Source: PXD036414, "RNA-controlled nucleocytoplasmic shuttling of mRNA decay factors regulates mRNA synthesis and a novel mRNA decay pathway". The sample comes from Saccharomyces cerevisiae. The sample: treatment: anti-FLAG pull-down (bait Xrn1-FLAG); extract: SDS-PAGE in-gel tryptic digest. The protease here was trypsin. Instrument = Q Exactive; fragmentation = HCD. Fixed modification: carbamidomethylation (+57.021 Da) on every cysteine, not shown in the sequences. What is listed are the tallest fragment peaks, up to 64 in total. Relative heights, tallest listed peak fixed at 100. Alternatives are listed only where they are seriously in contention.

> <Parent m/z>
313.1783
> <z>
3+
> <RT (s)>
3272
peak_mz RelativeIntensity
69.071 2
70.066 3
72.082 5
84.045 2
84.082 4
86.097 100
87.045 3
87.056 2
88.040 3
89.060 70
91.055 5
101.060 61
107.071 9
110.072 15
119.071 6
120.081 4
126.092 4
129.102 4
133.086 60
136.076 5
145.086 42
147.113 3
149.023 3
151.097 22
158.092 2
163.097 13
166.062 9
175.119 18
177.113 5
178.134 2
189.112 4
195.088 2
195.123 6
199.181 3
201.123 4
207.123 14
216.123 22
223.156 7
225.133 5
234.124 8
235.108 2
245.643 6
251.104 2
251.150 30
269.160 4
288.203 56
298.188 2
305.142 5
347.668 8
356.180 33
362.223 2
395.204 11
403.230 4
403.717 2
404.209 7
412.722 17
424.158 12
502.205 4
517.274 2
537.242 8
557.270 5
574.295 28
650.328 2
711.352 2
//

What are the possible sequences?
{"LLHGNDIR": "confident, 99%"}

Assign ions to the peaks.
y1 175.119
y2 288.203
y3 403.230
y4 517.274
y5 574.295
y6 711.352
y6++ 356.180
y7++ 412.722
b6 650.328
y1-NH3 158.092
y5-NH3 557.270
y6-NH3++ 347.668
y7-H2O++ 403.717
y7-NH3++ 404.209
a2 199.181
int HGND 424.158
imm. L/I 86.097
imm. N 87.056
imm. D 88.040
imm. H 110.072

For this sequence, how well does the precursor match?
Theory gives m/z 313.1786; the error is then -1.1 ppm.